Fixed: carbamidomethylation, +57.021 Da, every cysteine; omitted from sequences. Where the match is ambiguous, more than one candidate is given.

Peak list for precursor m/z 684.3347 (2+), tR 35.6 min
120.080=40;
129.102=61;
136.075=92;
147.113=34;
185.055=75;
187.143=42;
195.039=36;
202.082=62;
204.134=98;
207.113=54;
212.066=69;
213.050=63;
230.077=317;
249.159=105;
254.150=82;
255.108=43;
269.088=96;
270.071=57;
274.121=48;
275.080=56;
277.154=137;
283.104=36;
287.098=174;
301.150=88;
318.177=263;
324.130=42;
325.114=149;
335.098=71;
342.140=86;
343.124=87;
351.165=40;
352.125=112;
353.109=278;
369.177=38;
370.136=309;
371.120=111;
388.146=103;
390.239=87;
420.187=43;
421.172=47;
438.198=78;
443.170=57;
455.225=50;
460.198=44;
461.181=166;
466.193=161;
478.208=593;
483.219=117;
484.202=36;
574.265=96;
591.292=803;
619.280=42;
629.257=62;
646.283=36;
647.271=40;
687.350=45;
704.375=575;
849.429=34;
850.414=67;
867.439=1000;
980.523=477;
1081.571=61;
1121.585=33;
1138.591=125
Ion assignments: 147.113 (y1+ +K), 204.134 (y2+ +G), 318.177 (y3+ +N), 478.208 (y4+ +C), 591.292 (y5+ +L), 704.375 (y6+ +I), 867.439 (y7+ +Y), 980.523 (y8+ +L), 1081.571 (y9+ +T), 1138.591 (y10+ +G), 230.077 (b2+ +DN), 287.098 (b3+ +G), 388.146 (b4+ +T), 129.102 (y1-H2O+), 301.150 (y3-NH3+), 460.198 (y4-H2O+), 461.181 (y4-NH3+), 574.265 (y5-NH3+), 687.350 (y6-NH3+), 850.414 (y7-NH3+), 212.066 (b2-H2O+), 213.050 (b2-NH3+), 269.088 (b3-H2O+), 270.071 (b3-NH3+), 370.136 (b4-H2O+), 371.120 (b4-NH3+), 483.219 (b5-H2O+), 484.202 (b5-NH3+), 646.283 (b6-H2O+), 647.271 (b6-NH3+), 202.082 (a2+), 249.159 (internal LY-CO), 274.121 (internal LC), 275.080 (internal CN), 277.154 (internal LY), 390.239 (internal LYI), 136.075 (imm Y)
Peptide matches:
1) DNGTLYILCNGK (near certain, 99%)
Theoretical neutral mass: 1366.6551 Da; Share of listed intensity explained: 78%; Protein: Hypothetical lipoprotein (Fjoh_0092, A5FNU6); Location: 218-229; Neutral mass: 1366.655 Da; Order not shown by the fragments: D1-N2

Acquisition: Taxonomy: Flavobacterium johnsoniae UW101. Conditions of this sample: strain: UW101; extract: SDS-PAGE gel bands, trypsin digest. Cleavage enzyme: trypsin. Spectra from Orbitrap Fusion Lumos.